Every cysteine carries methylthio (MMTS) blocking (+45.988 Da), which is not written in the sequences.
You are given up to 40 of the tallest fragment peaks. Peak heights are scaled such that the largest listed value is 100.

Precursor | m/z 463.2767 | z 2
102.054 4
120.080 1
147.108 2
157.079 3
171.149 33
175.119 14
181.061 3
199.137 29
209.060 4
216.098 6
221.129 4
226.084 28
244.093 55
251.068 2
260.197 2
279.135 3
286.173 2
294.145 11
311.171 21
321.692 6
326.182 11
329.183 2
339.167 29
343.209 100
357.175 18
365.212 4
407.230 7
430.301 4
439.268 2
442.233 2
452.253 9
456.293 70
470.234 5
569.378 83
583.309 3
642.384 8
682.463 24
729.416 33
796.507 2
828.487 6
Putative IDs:
1. ENILIPAR, very high, 99%
Elemental formula: C41H72N12O12; Intensity explained: 70%; Bonds covered: 6 of 7; Source protein: glutathione transferase (HPBE_LOCUS4656, A0A3P7WLV8); Species: Heligmosomoides polygyrus; Order taken from the database: P6-A7
Labelled peaks: [(102.054, "a1+"), (175.119, "y1+"), (216.098, "a2+"), (226.084, "b2-H2O+"), (244.093, "b2+"), (326.182, "y3-NH3+"), (329.183, "a3+"), (339.167, "b3-H2O+"), (343.209, "y3+"), (357.175, "b3+"), (439.268, "y4-NH3+"), (452.253, "b4-H2O+"), (456.293, "y4+"), (569.378, "y5+"), (682.463, "y6+"), (796.507, "y7+")]

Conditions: Organism(s): Heligmosomoides polygyrus bakeri. Recorded for this sample: material: excretory-secretory products; time: L4 stage (6 days post infection). Enzyme: trypsin. The spectra were recorded on LTQ Orbitrap Elite.